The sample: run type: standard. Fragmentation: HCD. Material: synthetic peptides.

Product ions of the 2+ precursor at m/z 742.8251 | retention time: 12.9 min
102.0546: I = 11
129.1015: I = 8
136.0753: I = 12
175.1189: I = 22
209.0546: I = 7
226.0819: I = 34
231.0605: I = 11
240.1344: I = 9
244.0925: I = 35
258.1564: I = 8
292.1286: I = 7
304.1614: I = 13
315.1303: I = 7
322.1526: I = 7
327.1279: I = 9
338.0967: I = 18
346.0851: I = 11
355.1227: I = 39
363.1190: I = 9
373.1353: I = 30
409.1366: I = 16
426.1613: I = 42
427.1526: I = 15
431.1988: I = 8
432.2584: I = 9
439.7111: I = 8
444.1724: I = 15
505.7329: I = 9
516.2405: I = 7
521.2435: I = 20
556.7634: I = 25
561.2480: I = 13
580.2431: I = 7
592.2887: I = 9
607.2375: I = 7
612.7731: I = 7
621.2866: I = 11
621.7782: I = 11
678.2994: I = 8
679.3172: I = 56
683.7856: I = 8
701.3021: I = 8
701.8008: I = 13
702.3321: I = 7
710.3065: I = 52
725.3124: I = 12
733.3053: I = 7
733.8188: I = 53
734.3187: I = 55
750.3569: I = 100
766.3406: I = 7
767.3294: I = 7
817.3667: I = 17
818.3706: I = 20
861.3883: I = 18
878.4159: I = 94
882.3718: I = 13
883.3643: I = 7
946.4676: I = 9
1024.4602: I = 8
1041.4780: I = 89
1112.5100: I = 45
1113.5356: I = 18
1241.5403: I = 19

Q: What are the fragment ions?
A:
y1	175.12
y2	304.16
y3	432.26
y4	592.29
y5	679.32
y6	750.36
y7	878.42
y7²⁺	439.71
y8	1041.48
y8²⁺	521.24
y9	1112.51
y9²⁺	556.76
y10²⁺	621.29
y11²⁺	678.30
b2	244.09
b3	373.14
b4	444.17
b5	607.24
y7-NH3	861.39
y7-NH3²⁺	431.20
y8-NH3	1024.46
y10-NH3²⁺	612.77
b2-H2O	226.08
b3-H2O	355.12
b4-H2O	426.16
a1	102.05
precursor-H2O²⁺	733.82
precursor-NH3²⁺	734.32
int(YQ)	292.13
int(NEA)	315.13
imm. Y	136.08

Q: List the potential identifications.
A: ENEAYQASC[Carbamidomethyl]KER [99%]